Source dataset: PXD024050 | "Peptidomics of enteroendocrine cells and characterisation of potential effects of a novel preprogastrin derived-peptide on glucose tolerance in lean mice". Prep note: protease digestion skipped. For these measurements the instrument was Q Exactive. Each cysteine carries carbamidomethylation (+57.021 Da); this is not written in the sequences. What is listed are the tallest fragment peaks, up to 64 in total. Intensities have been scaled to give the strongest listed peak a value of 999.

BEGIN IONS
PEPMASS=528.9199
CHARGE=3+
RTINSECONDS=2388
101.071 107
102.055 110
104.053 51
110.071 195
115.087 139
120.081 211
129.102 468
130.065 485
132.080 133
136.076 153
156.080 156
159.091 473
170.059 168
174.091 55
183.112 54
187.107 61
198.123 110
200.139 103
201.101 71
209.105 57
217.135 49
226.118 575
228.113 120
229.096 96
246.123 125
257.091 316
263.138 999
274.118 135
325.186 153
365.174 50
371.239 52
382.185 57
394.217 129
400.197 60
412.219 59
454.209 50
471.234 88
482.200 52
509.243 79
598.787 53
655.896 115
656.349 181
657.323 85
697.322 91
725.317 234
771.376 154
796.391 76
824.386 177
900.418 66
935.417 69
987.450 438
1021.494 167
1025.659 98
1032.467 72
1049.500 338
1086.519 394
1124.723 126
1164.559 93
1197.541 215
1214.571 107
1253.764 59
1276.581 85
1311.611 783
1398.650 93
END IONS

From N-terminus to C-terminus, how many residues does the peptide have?
The peptide is 14 residues long.

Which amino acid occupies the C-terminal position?
The residue is phenylalanine (F).

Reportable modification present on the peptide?
Negative.

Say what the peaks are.
263.138,y2 +PF
400.197,y3 +H
471.234,y4 +A
656.349,y6 +GK
771.376,y7 +D
900.418,y8 +E
987.450,y9 +S
1086.519,y10 +V
1214.571,y11 +Q
1398.650,y13 +SP
274.118,b2 +WS
382.185,y3-H2O
1197.541,y11-NH3
598.787,y11-H2O^2
482.200,b4-NH3
246.123,a2
187.107,int(VS)
198.123,int(PQ-CO)
200.139,int(KA)
209.105,int(AH)
226.118,int(PQ)
325.186,int(PQV)
394.217,int(GKAH)
412.219,int(SPQV)
101.071,immonium Q
102.055,immonium E
110.071,immonium H
120.081,immonium F
159.091,immonium W

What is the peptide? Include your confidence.
WSPQVSEDGKAHPF (secure)

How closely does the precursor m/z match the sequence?
Against the calculated m/z of 528.9196, the error is +0.6 ppm.